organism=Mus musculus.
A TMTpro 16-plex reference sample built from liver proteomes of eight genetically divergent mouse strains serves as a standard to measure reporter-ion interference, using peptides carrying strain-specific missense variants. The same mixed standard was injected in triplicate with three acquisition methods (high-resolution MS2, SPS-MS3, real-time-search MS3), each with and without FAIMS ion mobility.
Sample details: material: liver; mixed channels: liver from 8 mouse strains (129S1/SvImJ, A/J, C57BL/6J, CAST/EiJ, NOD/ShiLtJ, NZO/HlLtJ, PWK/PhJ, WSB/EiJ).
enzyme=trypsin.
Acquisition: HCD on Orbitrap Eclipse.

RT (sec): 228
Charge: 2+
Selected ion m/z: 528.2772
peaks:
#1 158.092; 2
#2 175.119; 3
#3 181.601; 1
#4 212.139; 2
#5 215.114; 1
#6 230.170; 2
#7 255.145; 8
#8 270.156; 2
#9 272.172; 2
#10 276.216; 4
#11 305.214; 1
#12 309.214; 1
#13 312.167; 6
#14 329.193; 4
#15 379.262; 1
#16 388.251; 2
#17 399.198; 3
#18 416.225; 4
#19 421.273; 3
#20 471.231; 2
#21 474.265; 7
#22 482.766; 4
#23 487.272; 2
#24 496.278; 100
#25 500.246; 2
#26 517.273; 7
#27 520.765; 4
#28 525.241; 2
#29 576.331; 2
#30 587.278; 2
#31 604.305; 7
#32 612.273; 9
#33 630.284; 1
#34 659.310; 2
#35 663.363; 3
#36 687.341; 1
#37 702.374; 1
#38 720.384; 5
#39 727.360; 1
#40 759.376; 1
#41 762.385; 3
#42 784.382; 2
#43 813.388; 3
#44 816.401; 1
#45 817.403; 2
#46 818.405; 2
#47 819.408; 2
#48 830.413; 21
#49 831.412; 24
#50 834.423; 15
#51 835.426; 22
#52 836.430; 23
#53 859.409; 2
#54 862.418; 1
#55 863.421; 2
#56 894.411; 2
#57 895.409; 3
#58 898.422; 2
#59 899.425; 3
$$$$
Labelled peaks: 175.119 (y1 +R); 272.172 (y2 +P); 329.193 (y3 +G); 416.225 (y4 +S); 517.273 (y5 +T); 604.305 (y6 +S); 727.360 (b4); 784.382 (b5 +G); 158.092 (y1-NH3); 255.145 (y2-NH3); 312.167 (y3-NH3); 399.198 (y4-NH3); 500.246 (y5-NH3); 587.278 (y6-NH3); 576.331 (b3-CH4SO); 663.363 (b4-CH4SO); 720.384 (b5-CH4SO); 863.421 (b6-H2O); 496.278 (precursor-CH4SO++); 305.214 (tag ion)
Possible sequences:
1) [TMTpro]-M[Oxidation]STSGPR	near certain
Mods: a TMTpro tag on the N-terminus and oxidation on M1
Molecular formula: C36[13C]7H75N11[15N]2O15S
Calculated mass: 1054.5402 Da
Matched intensity: 47%
Backbone bonds with an ion: 6 of 6
Order not fixed by the main ion series: none